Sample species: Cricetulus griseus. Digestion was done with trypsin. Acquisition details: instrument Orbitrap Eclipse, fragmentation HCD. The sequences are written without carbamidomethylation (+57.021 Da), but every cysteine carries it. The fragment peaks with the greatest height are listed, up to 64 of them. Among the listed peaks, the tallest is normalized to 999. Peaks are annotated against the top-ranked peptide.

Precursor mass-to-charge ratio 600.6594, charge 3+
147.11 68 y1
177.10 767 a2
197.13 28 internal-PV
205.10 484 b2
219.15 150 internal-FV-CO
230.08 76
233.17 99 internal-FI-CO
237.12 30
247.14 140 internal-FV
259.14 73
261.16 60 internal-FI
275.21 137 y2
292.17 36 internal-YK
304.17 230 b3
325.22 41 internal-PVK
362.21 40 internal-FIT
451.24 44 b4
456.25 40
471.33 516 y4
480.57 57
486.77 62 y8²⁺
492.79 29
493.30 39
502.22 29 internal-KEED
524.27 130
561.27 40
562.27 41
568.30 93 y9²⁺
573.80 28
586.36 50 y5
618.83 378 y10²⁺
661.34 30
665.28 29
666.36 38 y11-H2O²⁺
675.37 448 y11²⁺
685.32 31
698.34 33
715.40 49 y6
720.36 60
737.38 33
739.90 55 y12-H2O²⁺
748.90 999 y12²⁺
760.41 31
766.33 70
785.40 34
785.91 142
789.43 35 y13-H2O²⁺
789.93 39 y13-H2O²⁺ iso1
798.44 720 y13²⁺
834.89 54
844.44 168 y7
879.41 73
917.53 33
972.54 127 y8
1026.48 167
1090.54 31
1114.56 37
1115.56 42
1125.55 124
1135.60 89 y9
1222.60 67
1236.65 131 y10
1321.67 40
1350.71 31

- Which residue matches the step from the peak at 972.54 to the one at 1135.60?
  Subtraction gives 163.06, which matches the residue mass of tyrosine (Y) (163.06).

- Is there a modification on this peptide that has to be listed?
  No modification to report.

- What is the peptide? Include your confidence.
  GFVFITYKEEDPVKK
Chance of being right: 99%

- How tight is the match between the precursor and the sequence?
  The m/z should be 600.6575 in theory, so the error is +3.2 ppm.